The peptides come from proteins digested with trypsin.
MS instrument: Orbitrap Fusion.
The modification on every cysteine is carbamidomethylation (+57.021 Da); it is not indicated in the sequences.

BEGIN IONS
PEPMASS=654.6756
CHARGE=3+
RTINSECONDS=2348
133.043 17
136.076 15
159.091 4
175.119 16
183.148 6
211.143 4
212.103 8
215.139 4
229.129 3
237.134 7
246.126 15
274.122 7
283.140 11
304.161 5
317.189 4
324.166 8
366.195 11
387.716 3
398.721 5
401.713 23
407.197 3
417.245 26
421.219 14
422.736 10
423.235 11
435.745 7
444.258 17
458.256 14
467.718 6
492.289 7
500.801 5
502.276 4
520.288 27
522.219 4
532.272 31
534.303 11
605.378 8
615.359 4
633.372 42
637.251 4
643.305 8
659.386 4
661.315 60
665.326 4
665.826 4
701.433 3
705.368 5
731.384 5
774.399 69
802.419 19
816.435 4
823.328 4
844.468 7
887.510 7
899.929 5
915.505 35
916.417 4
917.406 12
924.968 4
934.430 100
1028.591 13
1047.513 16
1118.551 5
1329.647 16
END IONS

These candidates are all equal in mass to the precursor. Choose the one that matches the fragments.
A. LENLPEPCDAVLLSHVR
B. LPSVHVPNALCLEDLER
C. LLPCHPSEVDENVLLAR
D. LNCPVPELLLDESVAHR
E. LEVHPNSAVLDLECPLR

B, i.e. LPSVHVPNALCLEDLER. Looking at matched b and y ions, we get 2 for A, 22 for B, 5 for C, 4 for D and 2 for E.

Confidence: confident
Labelled peaks:
| m/z | ion |
|---|---|
| 133.043 | immonium C(cam) |
| 175.119 | y1 |
| 183.148 | a2 |
| 211.143 | b2 |
| 212.103 | int(PN) |
| 237.134 | int(VH) |
| 246.126 | int(LC-28) |
| 274.122 | int(LC) |
| 283.140 | int(PNA) |
| 304.161 | y2 |
| 317.189 | b6^2 |
| 324.166 | int(SVH) |
| 417.245 | y3 |
| 421.219 | int(PSVH) |
| 422.736 | b8^2 |
| 423.235 | int(SVHV) |
| 458.256 | b9^2 |
| 467.718 | y7^2 |
| 520.288 | int(PSVHV) |
| 532.272 | y4 |
| 534.303 | b5 |
| 605.378 | a6 |
| 615.359 | b6-18 |
| 633.372 | b6 |
| 643.305 | y5-18 |
| 661.315 | y5 |
| 665.326 | y11^2 |
| 665.826 | y11^2 13C |
| 774.399 | y6 |
| 844.468 | b8 |
| 887.510 | a9 |
| 915.505 | b9 |
| 916.417 | y7-18 |
| 917.406 | y7-17 |
| 924.968 | y16^2 |
| 934.430 | y7 |
| 1028.591 | b10 |
| 1047.513 | y8 |
| 1118.551 | y9 |
| 1329.647 | y11 |
Probable co-eluting peptide: YPIEHGIITNWDDMEK (3+, m/z 654.31): y3 407.197, y4 522.219, y5 637.251, y6 823.328